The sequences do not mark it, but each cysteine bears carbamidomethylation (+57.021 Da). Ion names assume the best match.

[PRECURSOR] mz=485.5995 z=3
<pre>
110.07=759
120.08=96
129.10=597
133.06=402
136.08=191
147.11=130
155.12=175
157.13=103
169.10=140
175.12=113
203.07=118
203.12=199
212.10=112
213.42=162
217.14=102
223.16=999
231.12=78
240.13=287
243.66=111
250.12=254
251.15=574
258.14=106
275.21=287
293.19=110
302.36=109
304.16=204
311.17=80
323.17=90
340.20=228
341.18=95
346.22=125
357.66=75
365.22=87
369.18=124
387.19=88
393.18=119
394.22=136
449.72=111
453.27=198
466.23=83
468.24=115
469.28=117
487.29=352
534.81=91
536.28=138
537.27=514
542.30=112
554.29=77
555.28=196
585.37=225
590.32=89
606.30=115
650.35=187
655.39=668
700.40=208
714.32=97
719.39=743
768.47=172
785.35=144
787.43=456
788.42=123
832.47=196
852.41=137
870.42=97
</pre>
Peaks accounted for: 147.11 = y1 | 275.21 = y2 | 243.66 = y4++ | 585.37 = y5 | 293.19 = y5++ | 700.40 = y6 | 787.43 = y7 | 394.22 = y7++ | 534.81 = y10++ | 258.14 = b2 | 387.19 = b3 | 555.28 = b5 | 870.42 = b8 | 129.10 = y1-H2O | 469.28 = y4-NH3 | 590.32 = y11-H2O++ | 240.13 = b2-H2O | 369.18 = b3-H2O | 466.23 = b4-H2O | 537.27 = b5-H2O | 650.35 = b6-H2O | 852.41 = b8-H2O | 311.17 = int(VPN) | 340.20 = int(PNK)
Ranked matches:
1. EKQ[Deamidated]PAISDVPNKK - 99%
Mods: deamidation on Q3; Molecular formula: C63H107N17O22; Error: -0.7 ppm; Intensity explained: 35%; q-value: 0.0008; Neutral mass: 1453.777 Da; Order not fixed by the main ion series: E1-K2, P4-A5, P10-N11

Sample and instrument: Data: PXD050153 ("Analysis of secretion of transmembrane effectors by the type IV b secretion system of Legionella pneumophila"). Sampled organism(s): Legionella pneumophila. Digestion was done with trypsin. Which instrument and fragmentation? Q Exactive and HCD.